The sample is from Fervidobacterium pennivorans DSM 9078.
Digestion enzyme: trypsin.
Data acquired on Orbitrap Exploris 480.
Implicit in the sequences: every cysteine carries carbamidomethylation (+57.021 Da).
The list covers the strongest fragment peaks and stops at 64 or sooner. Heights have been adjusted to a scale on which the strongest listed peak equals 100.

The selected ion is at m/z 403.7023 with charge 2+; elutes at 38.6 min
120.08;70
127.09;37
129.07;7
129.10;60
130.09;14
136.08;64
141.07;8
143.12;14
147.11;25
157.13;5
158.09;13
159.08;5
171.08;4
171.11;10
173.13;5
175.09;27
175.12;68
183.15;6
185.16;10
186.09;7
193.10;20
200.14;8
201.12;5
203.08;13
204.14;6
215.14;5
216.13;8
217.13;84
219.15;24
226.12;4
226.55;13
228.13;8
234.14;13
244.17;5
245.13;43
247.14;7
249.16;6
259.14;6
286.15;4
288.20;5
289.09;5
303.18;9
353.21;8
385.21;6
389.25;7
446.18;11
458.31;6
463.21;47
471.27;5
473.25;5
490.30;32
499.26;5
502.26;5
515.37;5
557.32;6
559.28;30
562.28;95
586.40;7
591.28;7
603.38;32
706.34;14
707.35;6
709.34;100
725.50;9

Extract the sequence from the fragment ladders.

Precursor at m/z 403.7023 and 2+, hence neutral mass 805.390 Da.

From a start of water plus a proton (19.018), the y ions read from the C-terminal end:
y1 175.12: +156.10 = R
y? 303.18: +128.06 = a gap (could be Q, or A + G, in either order)
y? 463.21: +160.03 = C(+57.02)
y? 562.28: +99.07 = V
y? 709.34: +147.06 = F
Last y -> MH+ (whole peptide): 97.06 = P

That gives PFVC[gap 128.06]R; these steps do not settle the rest.

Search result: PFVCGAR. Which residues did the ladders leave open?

The gap of 128.06 is GA, calculated 128.059.
Whole peptide: calculated 805.390 Da, measured 805.390.

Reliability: near certain, 99%
Fragment annotation:
120.08: F immonium
129.07: internal GA
158.09: y1-NH3
175.12: y1
217.13: a2
219.15: internal FV-CO
245.13: b2
247.14: internal FV
286.15: y3-NH3
289.09: internal CGA
303.18: y3
446.18: y4-NH3
463.21: y4
562.28: y5
709.34: y6